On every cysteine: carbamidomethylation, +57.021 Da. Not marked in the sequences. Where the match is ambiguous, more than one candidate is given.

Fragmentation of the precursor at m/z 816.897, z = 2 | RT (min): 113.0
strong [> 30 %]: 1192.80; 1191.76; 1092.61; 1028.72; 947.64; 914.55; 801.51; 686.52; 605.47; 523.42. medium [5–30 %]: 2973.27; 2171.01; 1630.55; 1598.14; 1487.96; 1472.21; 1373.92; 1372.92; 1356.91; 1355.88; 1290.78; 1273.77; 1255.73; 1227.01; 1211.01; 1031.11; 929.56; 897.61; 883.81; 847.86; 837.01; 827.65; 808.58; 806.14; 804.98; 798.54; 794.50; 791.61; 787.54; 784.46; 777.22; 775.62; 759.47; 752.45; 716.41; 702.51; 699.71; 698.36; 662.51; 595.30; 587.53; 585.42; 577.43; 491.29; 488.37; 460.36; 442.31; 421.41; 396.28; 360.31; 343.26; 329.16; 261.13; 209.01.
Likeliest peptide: LGGDVYNLDYYVNK (prob. 99%)
PTMs: none; Chemical formula: C75H109N17O24; Theoretical neutral mass: 1631.7831 Da; Backbone bonds with an ion: 9 of 13; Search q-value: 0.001; Protein match: Pyruvate carboxylase subunit B, PycB-like (dnl_16480, A0A975GFN9); Location: 171-184; Precursor neutral mass: 1631.779 Da; Order not shown by the fragments: L1-D4, N13-K14
Peak identities: y2 at 261.13 | b4 at 343.26 | y3 at 360.31 | b5 at 442.31 | y4 at 523.42 | a6 at 577.43 | y9-H2O^2+ or b6-H2O at 587.53 | b6 at 605.47 | y5 at 686.52 | b7-NH3 at 702.51 | y6-NH3 at 784.46 | y6 at 801.51 | y7-NH3 at 897.61 | y7 at 914.55 | b9-H2O at 929.56 | b9 at 947.64 | y8 at 1028.72 | b10-H2O at 1092.61 | y9 at 1191.76 | b11-H2O at 1255.73 | b11 or y10-NH3 at 1273.77 | y10 at 1290.78 | b12-NH3 at 1355.88 | b12-NH3 iso1 at 1356.91 | b12 at 1372.92 | b12 iso1 at 1373.92

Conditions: This sample is of Desulfonema limicola str. Jadebusen origin. Cell pellets lysed in urea/thiourea buffer, reduced, alkylated, trypsin in-solution digest; 1 µg peptides on nanoRSLC trap plus 25 cm C18 column, 240-min gradient, captive spray ESI positive, amaZon speed ETD ion trap, top-20 MS/MS. The sample was digested using trypsin. Acquisition instrument: Bruker Daltonics amaZon series. Fragment m/z values are accurate only to about 0.5.